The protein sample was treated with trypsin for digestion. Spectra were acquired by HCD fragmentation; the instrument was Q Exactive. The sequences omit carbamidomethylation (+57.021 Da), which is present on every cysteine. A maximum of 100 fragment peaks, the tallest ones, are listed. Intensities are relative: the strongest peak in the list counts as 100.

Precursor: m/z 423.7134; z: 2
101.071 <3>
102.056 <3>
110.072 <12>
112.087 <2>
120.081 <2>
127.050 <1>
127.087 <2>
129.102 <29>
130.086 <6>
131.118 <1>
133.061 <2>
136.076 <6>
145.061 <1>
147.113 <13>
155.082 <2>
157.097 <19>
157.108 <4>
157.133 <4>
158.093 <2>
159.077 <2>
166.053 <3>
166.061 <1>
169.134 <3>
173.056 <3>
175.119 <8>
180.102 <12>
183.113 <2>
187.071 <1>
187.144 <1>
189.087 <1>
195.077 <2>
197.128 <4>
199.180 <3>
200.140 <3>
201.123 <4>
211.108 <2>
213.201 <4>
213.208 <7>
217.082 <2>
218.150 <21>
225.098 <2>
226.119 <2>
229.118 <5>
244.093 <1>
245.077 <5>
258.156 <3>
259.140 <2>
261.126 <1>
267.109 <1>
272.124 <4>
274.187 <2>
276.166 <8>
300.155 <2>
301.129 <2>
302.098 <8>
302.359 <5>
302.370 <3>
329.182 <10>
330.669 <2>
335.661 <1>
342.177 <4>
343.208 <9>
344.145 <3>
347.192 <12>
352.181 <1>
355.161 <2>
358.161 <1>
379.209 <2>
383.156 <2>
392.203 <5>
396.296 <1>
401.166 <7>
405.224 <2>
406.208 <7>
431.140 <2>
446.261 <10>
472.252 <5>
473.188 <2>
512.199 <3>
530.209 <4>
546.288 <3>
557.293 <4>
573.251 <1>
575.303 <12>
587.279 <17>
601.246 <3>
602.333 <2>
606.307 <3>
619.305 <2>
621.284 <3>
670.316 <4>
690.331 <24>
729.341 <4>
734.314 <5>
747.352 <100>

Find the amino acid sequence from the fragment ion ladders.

The precursor sits at m/z 423.7134 with charge 2+, so the neutral mass is 845.412 Da.

y fragments, read from the C-terminus, starting with one water and one proton (19.018):
y1 147.113: +128.095 = K
y2 218.150: +71.037 = A
y3 347.192: +129.042 = E
y4 446.261: +99.069 = V
y5 575.303: +129.042 = E
y6 690.331: +115.028 = D
y7 747.352: +57.021 = G
What remains between the final y ion and the whole peptide (MH+)? 99.07 = V

b fragments, read from the N-terminus, starting with one proton (1.007):
b 157.097: +156.090 = a gap that fits R, or G + V (order open)
b 272.124: +115.027 = D
b 401.166: +129.042 = E

VGDEVEAK, calculated mass 845.413 Da, is the peptide that was matched.

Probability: 0.99
Ions assigned: immonium E at 102.056, a2 at 129.102, y1-NH3 at 130.086, int. GD-CO at 145.061, y1 at 147.113, b2 at 157.097, int. GD at 173.056, y2-H2O at 200.140, y2-NH3 at 201.123, int. EV-H2O at 211.108, int. DE-CO at 217.082, y2 at 218.150, int. EV at 229.118, int. DE at 245.077, b3 at 272.124, int. VEA at 300.155, int. GDE at 302.098, y3-H2O at 329.182, int. DEV at 344.145, y3 at 347.192, int. EVE at 358.161, b4-H2O at 383.156, b4 at 401.166, y4 at 446.261, int. DEVE at 473.188, y5-H2O at 557.293, y5 at 575.303, y6 at 690.331, y7-H2O at 729.341, y7 at 747.352